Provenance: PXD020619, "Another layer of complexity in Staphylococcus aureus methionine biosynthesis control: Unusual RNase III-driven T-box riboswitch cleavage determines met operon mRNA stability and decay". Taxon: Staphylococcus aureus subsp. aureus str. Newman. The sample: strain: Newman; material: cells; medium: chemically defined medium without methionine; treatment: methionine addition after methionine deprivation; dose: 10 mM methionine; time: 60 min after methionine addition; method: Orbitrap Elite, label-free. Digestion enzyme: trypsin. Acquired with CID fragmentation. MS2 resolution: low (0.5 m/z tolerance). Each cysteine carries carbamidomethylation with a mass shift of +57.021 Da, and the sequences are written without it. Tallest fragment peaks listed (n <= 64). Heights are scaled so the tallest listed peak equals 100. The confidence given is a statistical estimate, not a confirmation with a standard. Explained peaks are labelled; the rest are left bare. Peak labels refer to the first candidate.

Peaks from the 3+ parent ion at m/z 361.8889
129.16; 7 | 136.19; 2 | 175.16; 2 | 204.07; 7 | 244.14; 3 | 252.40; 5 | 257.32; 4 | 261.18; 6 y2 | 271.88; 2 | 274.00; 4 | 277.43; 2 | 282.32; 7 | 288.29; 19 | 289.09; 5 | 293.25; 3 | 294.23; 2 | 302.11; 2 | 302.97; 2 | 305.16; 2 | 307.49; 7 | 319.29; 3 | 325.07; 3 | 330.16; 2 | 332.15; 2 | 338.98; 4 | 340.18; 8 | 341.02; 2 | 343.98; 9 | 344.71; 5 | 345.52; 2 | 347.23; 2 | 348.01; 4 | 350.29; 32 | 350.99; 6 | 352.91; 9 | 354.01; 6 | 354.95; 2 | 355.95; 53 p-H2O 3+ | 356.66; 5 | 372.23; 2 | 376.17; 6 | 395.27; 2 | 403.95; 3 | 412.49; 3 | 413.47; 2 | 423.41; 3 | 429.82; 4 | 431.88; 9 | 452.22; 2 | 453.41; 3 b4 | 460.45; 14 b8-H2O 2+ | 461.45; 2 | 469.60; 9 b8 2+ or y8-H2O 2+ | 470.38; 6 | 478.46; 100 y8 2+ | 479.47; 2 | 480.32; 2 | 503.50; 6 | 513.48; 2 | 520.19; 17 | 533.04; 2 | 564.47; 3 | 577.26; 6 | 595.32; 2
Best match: KPLNKLENK 0.99
PTMs: none
Elemental formula: C48H86N14O14
Precursor error: +0.1 ppm
Matched intensity: 40%
Bonds covered: 3 of 8
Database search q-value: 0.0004
Protein match: Probable ergothioneine transporter EgtUBC (NWMN_0691, A0A0H3KF25)
Residues: 461-469
Observed mass: 1082.645 Da